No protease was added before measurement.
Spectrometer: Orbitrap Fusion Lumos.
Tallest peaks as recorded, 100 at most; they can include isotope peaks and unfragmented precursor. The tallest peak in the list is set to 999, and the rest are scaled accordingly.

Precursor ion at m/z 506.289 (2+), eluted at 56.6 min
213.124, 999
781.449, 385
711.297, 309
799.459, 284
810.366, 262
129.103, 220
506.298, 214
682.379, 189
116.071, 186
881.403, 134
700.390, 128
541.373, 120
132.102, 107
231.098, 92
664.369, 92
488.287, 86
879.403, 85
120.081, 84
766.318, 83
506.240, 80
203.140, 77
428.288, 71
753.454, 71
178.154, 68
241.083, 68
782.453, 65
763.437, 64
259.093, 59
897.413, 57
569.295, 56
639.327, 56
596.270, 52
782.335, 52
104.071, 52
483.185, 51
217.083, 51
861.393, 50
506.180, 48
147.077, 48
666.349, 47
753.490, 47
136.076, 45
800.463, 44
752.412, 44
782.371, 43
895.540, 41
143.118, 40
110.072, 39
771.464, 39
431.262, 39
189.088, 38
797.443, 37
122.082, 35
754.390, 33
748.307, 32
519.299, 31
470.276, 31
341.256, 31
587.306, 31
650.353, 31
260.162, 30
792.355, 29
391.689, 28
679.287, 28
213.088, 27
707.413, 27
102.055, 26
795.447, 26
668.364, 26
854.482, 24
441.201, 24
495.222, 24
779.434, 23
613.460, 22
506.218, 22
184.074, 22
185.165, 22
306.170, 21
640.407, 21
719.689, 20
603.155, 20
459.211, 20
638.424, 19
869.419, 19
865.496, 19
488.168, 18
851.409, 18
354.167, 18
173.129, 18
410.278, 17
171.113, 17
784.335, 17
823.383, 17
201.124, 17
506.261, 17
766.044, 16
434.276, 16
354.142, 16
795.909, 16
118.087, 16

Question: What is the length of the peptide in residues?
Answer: Residues: 9.

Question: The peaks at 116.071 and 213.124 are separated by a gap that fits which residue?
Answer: Gap of 97.053 observed, consistent with residue mass 97.053 for proline (P).

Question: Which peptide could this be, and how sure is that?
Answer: EELSKLVPP [99%]

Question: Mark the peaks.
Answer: a1 = 102.055, y1 = 116.071, internal LS-CO = 173.129, internal LS = 201.124, y2 = 213.124, a2 = 231.098, b2-H2O = 241.083, b2 = 259.093, internal KLV = 341.256, b3-H2O = 354.167, internal SKLV = 428.288, b4-H2O = 441.201, b4 = 459.211, b5-H2O = 569.295, b5 = 587.306, y6 = 640.407, b6-H2O = 682.379, b6 = 700.390, y7 = 753.490, a7 = 771.464, b7-H2O = 781.449, b7-H2O 13C = 782.453, b7 = 799.459, b7 13C = 800.463

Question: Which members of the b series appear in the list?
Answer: b2, b4, b5, b6 and b7.

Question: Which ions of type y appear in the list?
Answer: y1, y2, y6 and y7.

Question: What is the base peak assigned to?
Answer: At m/z 213.124 the ion is y2, which denotes the last 2 residues (PP), charge 1+.